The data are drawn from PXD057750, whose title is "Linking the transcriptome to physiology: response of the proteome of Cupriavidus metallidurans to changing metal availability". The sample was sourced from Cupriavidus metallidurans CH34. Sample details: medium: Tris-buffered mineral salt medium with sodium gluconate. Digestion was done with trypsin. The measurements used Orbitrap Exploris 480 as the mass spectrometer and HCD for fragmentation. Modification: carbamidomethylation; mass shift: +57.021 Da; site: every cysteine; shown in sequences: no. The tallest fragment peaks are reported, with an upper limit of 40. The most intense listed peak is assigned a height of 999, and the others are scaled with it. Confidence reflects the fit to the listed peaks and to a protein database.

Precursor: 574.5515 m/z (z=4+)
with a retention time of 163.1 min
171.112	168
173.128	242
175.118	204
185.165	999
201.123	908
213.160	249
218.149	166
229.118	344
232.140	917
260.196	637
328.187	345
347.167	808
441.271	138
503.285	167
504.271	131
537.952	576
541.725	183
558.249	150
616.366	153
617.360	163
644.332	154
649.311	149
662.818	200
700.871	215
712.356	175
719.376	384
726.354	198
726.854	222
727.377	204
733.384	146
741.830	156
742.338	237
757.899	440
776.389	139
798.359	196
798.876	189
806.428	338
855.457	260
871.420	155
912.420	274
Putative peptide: LVDIIASLEPTFGGINLEDIK and a calcium ion in place of two protons (+37.947 Da), position not fixed by the fragments
How sure: 0.40
Competing matches: none of these 0.60
Measured neutral mass: 2294.177 Da
Identified fragments: a2 = 185.165; b2 = 213.160; y2 = 260.196; b3 = 328.187; b4 = 441.271; y4 = 504.271; y16^2 = 871.420